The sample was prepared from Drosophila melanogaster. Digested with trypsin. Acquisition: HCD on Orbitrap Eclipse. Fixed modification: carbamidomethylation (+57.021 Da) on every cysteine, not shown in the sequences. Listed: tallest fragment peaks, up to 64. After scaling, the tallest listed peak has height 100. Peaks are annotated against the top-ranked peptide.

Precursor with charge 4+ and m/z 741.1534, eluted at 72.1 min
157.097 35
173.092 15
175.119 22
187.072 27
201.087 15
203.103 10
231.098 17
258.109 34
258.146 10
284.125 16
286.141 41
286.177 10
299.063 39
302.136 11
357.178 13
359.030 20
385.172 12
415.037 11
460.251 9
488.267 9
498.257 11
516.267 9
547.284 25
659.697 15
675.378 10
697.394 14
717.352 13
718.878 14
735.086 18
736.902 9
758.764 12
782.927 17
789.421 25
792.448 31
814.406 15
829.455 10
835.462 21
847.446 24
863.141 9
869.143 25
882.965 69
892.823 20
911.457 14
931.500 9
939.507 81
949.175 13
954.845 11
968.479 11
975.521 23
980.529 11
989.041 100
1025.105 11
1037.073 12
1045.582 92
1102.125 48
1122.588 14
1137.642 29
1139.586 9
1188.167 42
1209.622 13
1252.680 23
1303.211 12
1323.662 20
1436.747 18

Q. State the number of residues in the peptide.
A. Residue count: 28.

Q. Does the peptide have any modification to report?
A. No.

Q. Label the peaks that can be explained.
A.
y1+ +R 175.119
y4+ +GLD 460.251
y5+ +S 547.284
y6+ +K 675.378
y7+ +N 789.421
y9+ +SV 975.521
y9++ 488.267
y10+ +F 1122.588
y11+ +S 1209.622
y12+ +N 1323.662
y13+ +L 1436.747
y13++ 718.878
y14++ +K 782.927
y15++ +E 847.446
y16++ +A 882.965
y17++ +L 939.507
y18++ +V 989.041
y18+++ 659.697
y19++ +I 1045.582
y19+++ 697.394
y20++ +L 1102.125
y20+++ 735.086
y21++ +A 1137.642
y21+++ 758.764
y22++ +T 1188.167
y22+++ 792.448
y23++ +E 1252.680
y23+++ 835.462
y24++ +T 1303.211
y24+++ 869.143
y25+++ +A 892.823
y27+++ +GE 954.845
b2+ +VG 157.097
b3+ +E 286.141
b4+ +A 357.178
y18-NH3++ 980.529
y19-NH3++ 1037.073
a3+ 258.146
precursor-NH3++++ 736.902
int. AT 173.092
int. GE 187.072
int. EA 201.087
int. TE-CO 203.103
int. TE 231.098
int. GEA 258.109
int. EAT-H2O 284.125
int. TAL 286.177
int. EAT 302.136

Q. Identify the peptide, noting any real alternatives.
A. VGEATETALIVLAEKLNSFSVNKSGLDR (firm)

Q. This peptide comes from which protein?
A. Calcium-transporting ATPase sarcoplasmic/endoplasmic reticulum type (SERCA, P22700), residues 437 to 464.

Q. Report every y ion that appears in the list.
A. y1, y4, y5, y6, y7, y9, y10, y11, y12, y13, y14, y15, y16, y17, y18, y19, y20, y21, y22, y23, y24, y25 and y27.